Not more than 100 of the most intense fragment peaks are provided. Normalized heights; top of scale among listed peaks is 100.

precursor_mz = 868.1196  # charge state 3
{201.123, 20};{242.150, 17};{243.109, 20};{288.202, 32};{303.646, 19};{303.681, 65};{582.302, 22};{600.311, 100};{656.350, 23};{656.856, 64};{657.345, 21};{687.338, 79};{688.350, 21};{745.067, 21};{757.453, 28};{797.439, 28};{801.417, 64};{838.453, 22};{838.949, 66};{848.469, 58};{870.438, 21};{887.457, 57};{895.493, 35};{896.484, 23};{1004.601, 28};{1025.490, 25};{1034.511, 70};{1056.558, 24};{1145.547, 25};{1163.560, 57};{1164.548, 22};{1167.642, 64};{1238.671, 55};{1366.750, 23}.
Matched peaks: {"b3": 242.150, "y5-H2O": 582.302, "y5": 600.311, "y6": 687.338, "b8": 797.439, "y8-NH3": 870.438, "y8": 887.457, "y9": 1034.511, "b10": 1056.558, "y10-H2O": 1145.547, "y10": 1163.560}
Sequence: LAGQLSNLMQVANVEFSLSPEAQR
Certainty: probable
Modified residues: none | Monoisotopic mass: 2601.3221 Da | Explained intensity: 38% | Order not shown by the fragments: L1-G3, Q4-L8, M9-Q10, V11-V14, S17-L18, P20-R24

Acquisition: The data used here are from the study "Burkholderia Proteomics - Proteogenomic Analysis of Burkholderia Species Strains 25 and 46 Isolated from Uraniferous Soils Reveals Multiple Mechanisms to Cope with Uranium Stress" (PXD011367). The sample was obtained from Burkholderia sp. H5.7(2011). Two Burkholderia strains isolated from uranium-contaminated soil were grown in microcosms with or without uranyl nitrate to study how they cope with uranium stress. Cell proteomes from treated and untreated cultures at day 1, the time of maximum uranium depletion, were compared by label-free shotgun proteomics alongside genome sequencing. Experimental condition: strain: SRS-46; genome: SAMN08567954; material: cells; treatment: untreated (no uranium); dose: 0 µM uranium; time: 1 day; medium: 4 M medium with 0.04% yeast extract. Digestion was done with trypsin. Instrument used: Q Exactive.